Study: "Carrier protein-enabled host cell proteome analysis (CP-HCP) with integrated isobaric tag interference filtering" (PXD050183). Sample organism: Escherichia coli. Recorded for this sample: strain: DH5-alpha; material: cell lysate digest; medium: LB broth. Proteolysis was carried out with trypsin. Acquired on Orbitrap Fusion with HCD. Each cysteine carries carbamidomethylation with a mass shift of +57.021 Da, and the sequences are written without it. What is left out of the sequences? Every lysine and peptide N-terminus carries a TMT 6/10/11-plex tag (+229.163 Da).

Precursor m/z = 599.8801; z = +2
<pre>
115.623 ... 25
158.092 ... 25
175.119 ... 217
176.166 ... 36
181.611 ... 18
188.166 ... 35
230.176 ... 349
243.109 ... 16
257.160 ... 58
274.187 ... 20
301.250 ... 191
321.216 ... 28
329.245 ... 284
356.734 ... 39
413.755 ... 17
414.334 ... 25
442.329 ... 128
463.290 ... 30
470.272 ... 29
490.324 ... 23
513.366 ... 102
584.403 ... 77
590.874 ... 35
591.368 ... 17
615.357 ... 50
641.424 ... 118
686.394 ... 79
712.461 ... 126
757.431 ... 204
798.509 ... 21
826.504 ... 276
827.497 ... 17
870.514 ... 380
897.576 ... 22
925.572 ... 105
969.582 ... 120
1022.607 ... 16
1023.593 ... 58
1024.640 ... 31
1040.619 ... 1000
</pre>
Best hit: VIAAGANVVR
Certainty: firm, 99%
Modifications: only the fixed ones; Calculated monoisotopic mass: 1197.7396 Da; Precursor mass error: +5.0 ppm; Protein: Pyruvate kinase II (pykA, P21599); Location: 27-36; Neutral mass: 1197.746 Da; Order not shown by the fragments: none
Marked peaks: {"158.092": "y1-NH3", "175.119": "y1", "243.109": "GAN internal", "257.160": "y2-NH3", "274.187": "y2", "301.250": "a1", "329.245": "b1", "414.334": "a2", "442.329": "b2", "470.272": "y4-NH3", "513.366": "b3", "584.403": "b4", "590.874": "parent-H2O 2+", "591.368": "parent-NH3 2+", "615.357": "y6", "641.424": "b5", "686.394": "y7", "712.461": "b6", "757.431": "y8", "798.509": "a7", "826.504": "b7", "870.514": "y9", "897.576": "a8", "925.572": "b8", "1024.640": "b9"}